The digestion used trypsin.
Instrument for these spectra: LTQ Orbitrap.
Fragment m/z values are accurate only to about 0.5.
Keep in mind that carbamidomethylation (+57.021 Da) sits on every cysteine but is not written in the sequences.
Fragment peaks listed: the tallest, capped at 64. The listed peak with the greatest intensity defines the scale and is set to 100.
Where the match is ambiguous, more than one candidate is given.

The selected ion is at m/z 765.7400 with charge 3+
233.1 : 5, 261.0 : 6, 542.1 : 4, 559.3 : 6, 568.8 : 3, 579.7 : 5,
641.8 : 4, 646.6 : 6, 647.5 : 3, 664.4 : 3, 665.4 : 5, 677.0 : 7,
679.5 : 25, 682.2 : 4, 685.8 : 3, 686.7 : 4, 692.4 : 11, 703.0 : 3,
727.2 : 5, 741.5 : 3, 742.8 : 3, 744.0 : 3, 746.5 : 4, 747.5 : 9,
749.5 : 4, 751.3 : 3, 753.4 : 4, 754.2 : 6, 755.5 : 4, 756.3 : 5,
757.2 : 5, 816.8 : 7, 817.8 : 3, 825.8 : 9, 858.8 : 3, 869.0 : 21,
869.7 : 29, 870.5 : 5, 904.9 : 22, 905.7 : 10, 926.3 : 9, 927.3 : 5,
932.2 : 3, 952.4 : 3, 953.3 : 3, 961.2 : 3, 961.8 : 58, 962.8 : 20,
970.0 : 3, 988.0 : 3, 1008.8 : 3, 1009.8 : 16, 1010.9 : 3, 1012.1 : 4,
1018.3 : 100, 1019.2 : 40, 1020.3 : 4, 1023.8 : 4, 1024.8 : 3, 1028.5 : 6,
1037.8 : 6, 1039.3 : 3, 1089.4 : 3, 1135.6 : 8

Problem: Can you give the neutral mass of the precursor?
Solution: M = (m/z − 1.00728) × 3 = 2294.198 Da.

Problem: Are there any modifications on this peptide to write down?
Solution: No, nothing to report.

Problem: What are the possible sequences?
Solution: FIINASQPAADKIFDVAAFEK
Match confidence: 0.99
Competing matches: -

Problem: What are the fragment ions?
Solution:
233.1	a2
261.0	b2
559.3	b5
664.4	y6
756.3	b7-H2O
825.8	y15++
869.0	y16++
904.9	y17++
926.3	y8
927.3	y8 13C
961.8	y18++
1018.3	y19++